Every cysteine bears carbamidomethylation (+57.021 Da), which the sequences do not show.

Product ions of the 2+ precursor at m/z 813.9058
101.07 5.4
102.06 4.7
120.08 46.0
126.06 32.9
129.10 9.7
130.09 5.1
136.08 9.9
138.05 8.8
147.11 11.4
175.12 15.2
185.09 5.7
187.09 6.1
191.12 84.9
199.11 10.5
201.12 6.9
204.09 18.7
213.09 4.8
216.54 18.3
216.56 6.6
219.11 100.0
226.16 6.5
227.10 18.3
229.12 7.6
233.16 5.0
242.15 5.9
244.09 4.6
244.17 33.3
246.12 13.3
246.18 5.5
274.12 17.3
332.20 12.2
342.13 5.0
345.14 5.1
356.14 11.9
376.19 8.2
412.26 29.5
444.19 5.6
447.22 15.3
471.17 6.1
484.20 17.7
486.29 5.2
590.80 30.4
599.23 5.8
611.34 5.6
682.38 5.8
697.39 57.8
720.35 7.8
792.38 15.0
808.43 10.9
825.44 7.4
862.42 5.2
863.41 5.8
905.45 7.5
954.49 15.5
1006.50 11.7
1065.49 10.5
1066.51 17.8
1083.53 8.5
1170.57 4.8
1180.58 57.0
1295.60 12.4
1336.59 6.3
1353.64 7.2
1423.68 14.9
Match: AFLDPEEQPSTPAPK
Match confidence: secure, 99%
Mods: none; Molecular formula: C73H111N17O25; Theoretical neutral mass: 1625.7937 Da; Matched intensity: 68%; Organism: Mus musculus; Neutral mass: 1625.797 Da; Specificity: one end was not made by the enzyme
Peak labels: 101.07 [imm. Q], 102.06 [imm. E], 120.08 [imm. F], 129.10 [y(1)-H2O+], 130.09 [y(1)-NH3+], 147.11 [y(1)+], 185.09 [int PS], 191.12 [a(2)+], 199.11 [int TP], 201.12 [int LD-CO], 213.09 [int DP], 219.11 [b(2)+], 226.16 [y(2)-H2O+], 227.10 [int PE], 229.12 [int LD], 244.17 [y(2)+], 332.20 [b(3)+], 342.13 [int DPE], 356.14 [int PEE], 376.19 [int FLD], 412.26 [y(4)+], 447.22 [b(4)+], 471.17 [int DPEE], 484.20 [int PEEQ], 590.80 [y(11)++], 697.39 [y(7)+], 808.43 [y(8)-NH3+], 825.44 [y(8)+], 954.49 [y(9)+], 1066.51 [y(10)-NH3+], 1083.53 [y(10)+], 1180.58 [y(11)+]

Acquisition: The study covers Homo sapiens and Mus musculus. The digesting enzyme was trypsin. Fragmentation: HCD.